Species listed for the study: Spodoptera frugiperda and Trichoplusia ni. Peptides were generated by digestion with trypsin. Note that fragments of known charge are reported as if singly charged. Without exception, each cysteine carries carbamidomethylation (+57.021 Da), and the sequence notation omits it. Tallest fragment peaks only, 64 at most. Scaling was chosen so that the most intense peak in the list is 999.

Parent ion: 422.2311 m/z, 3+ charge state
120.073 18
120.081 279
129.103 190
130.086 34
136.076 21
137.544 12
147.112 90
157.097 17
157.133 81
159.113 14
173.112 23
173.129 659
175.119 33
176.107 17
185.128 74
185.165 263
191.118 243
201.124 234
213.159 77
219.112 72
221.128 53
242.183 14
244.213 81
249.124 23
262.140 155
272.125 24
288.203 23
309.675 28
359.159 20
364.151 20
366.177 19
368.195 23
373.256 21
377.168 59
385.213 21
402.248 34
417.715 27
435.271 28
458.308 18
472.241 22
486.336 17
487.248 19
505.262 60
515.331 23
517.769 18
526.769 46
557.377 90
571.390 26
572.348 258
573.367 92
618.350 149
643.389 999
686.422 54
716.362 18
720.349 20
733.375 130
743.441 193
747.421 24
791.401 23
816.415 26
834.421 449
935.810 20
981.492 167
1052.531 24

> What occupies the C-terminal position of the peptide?
Lysine, written K.

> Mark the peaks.
147.112 y1, 262.140 y2, 377.168 y3, 505.262 y4, 618.350 y5, 309.675 y5 2+, 733.375 y6, 834.421 y7, 417.715 y7 2+, 981.492 y8, 1052.531 y9, 526.769 y9 2+, 213.159 b2, 129.103 y1-H2O, 130.086 y1-NH3, 359.159 y3-H2O, 487.248 y4-H2O, 816.415 y7-H2O, 517.769 y9-H2O 2+, 185.165 a2, 364.151 int(FTD), 472.241 int(DLKD), 120.081 Imm-F

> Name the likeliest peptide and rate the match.
VLAFTDLKDDK (99%)

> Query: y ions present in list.
y1, y2, y3, y4, y5, y6, y7, y8 and y9.

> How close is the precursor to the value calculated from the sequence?
A theoretical m/z of 422.2310 puts the error at +0.3 ppm.

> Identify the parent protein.
Brain tumor protein isoform X1 (LOC113500167, A0A7E5W849, Trichoplusia ni), residues 192 to 202.